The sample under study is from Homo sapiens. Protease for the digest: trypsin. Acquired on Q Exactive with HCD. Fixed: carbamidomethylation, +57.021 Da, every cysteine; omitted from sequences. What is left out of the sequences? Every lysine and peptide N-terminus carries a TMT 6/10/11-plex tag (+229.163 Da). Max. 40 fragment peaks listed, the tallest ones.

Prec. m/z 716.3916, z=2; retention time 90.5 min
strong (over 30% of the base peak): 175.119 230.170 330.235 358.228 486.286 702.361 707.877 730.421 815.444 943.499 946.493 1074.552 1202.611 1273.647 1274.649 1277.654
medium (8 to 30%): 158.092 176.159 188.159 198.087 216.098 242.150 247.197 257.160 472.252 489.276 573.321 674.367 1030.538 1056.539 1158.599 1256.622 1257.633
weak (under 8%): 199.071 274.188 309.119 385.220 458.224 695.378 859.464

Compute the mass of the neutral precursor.
The expression (m/z − 1.00728) × 2 evaluates to 1430.769 Da.

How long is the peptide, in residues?
A total of 10 residues.

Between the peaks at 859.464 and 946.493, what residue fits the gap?
The match is serine (S): gap 87.029, residue mass 87.032.

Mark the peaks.
- y1 +R, 175.119
- y2 +V, 274.188
- y4 +SQ, 489.276
- y6 +LQ, 730.421
- y7 +E, 859.464
- y8 +S, 946.493
- y9 +Q, 1074.552
- b1 +Q, 358.228
- b2 +Q, 486.286
- b3 +S, 573.321
- b4 +E, 702.361
- b5 +L, 815.444
- b6 +Q, 943.499
- b7 +S, 1030.538
- b8 +Q, 1158.599
- y1-NH3, 158.092
- y2-NH3, 257.160
- y3-NH3, 385.220
- y4-NH3, 472.252
- y9-H2O, 1056.539
- a1, 330.235
- a4, 674.367
- p-NH3²⁺, 707.877
- internal QS-H2O, 198.087
- internal QS, 216.098
- internal LQ, 242.150
- internal QSEL, 458.224
- whole tag, 230.170

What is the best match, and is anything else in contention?
QQSELQSQVR (99%)

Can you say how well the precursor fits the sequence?
Computed m/z 716.3913, giving +0.4 ppm error.

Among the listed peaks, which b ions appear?
b1, b2, b3, b4, b5, b6, b7 and b8.

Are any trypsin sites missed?
None were missed.

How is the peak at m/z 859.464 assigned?
The peak at m/z 859.464 is the ion y7, which here means the last 7 residues (ELQSQVR), charge 1+.